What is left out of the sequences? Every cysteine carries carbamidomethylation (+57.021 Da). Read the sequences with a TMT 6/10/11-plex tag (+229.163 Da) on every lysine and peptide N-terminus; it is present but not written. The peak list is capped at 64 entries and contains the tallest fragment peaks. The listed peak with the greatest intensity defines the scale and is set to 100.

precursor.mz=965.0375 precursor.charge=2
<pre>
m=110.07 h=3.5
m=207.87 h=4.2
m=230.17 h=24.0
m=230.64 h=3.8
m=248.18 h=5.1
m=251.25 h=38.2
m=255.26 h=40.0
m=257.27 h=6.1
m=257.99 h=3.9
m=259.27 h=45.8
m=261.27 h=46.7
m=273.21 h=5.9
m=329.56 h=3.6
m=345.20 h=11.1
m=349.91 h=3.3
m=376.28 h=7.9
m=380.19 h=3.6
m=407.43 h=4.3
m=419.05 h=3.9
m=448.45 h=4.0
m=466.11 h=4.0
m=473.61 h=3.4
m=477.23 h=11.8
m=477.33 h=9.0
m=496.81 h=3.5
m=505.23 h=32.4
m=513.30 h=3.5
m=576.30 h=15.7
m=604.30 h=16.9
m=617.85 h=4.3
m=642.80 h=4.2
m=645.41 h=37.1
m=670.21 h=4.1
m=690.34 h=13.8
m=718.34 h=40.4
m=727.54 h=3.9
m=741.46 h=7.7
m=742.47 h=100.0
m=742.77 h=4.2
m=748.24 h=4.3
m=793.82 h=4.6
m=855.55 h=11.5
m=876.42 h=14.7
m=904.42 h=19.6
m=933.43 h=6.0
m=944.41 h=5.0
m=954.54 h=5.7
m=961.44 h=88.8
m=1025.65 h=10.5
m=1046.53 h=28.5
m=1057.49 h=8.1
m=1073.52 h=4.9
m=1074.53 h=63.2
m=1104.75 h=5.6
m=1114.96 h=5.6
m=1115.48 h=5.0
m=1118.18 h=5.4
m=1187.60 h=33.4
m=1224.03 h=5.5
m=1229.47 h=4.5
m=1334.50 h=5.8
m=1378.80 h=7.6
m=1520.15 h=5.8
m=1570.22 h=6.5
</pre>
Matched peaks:
230.17,whole tag
345.20,b1
376.28,y1
477.23,a2
477.33,y2
505.23,b2
576.30,a3
604.30,b3
645.41,y4
718.34,b4
742.47,y5
855.55,y6
904.42,b5
944.41,b6-NH3
961.44,b6
1025.65,y8
1046.53,a7
1057.49,b7-NH3
1074.53,b7
1187.60,b8
First choice: DCVNWGLLPPATK 99%
Modifications: only the fixed ones
Elemental formula: C82[13C]8H143N19[15N]2O23S
Calculated monoisotopic mass: 1928.0595 Da
Error: +0.5 ppm
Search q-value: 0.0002

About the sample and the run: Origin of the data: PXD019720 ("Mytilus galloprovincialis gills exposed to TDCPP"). Source organism: Mytilus galloprovincialis. Recorded for this sample: run type: fraction series; material: gills; mixed conditions: control, solvent control (acetone) and TDCPP 10 µg/L at 7 and 28 days; extract: high pH reversed-phase peptide fraction; fraction: fraction 7. For digestion, trypsin was used. Mass spectrometer used: LTQ Orbitrap Elite.